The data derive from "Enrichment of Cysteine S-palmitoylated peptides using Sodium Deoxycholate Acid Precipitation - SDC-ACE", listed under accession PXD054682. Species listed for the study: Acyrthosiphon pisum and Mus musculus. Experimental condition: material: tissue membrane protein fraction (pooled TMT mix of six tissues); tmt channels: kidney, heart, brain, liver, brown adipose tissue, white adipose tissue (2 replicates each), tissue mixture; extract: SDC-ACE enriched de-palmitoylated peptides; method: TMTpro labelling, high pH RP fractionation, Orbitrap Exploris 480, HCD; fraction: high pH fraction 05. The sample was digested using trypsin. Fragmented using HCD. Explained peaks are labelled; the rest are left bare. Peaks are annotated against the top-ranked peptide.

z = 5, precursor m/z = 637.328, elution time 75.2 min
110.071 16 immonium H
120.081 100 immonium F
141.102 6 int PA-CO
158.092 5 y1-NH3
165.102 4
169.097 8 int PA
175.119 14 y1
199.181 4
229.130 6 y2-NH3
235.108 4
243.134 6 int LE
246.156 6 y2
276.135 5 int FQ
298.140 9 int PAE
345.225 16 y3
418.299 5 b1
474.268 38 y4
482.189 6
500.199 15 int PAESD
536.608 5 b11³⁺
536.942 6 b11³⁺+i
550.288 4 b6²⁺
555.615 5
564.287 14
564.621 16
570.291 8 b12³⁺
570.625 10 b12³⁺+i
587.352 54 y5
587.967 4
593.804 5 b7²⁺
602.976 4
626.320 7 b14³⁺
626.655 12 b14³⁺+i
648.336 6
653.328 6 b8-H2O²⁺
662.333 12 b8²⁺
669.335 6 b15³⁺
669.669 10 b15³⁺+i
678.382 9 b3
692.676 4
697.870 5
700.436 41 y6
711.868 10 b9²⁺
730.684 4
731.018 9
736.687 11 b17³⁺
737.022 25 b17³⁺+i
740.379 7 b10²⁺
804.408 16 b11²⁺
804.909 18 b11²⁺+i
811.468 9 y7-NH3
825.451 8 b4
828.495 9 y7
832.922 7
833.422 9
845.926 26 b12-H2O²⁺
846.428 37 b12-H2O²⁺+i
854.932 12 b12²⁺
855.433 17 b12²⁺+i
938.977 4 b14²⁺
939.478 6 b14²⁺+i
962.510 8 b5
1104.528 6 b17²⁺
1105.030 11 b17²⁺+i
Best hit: [+304.2071]-IMEFHHSHVGQTPAESDFQLLEVAR 99%
Modified residues: a TMTpro tag on the N-terminus
Theoretical neutral mass: 3181.5940 Da
Bond coverage: 21 of 24
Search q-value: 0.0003
Protein: FERM, ARHGEF and pleckstrin domain-containing protein 1 (Farp1, F8VPU2)
Protein positions: 196-220
Protein's organism: Mus musculus
Order taken from the database: M2-E3, P13-A14, S16-D17